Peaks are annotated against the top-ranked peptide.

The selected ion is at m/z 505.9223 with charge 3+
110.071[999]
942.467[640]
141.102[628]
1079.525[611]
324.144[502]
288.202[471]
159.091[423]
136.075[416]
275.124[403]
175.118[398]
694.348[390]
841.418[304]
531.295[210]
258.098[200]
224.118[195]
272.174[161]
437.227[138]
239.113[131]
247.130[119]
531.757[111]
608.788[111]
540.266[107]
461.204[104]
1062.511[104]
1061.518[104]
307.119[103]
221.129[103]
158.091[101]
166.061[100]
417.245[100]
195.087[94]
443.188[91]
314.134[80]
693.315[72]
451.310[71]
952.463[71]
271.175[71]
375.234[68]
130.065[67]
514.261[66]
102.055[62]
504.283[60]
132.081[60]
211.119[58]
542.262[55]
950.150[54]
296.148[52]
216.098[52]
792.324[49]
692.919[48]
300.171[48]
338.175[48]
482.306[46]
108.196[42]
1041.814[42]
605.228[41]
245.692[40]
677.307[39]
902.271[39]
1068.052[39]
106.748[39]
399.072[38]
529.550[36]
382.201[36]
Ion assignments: y1 +R 175.118, y2 +L 288.202, y3 +E 417.245, y4 +N 531.295, y5 +Y 694.348, y6 +F 841.418, y8++ +EP[+15.9949] 542.262, y1-NH3 158.091, y2-NH3 271.175, y4-NH3 514.261, imm E 102.055, imm Y 136.075
Peptide call: [+304.2054]-QEP[+15.9949]FYNELR (90%)
Modifications: an iTRAQ 8-plex tag on the N-terminus and oxidation on P3; Molecular formula: C61[13C]7H102N17[15N]O21; Monoisotopic mass: 1514.7672 Da; Error: -14.6 ppm; Share of listed intensity explained: 26%; Bonds covered: 7 of 8; Order not fixed by the main ion series: E2-P3

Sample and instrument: This one is from Phaeodactylum tricornutum. Recorded for this sample: material: cells; fraction: fraction 2. These spectra were measured on LTQ Orbitrap Velos.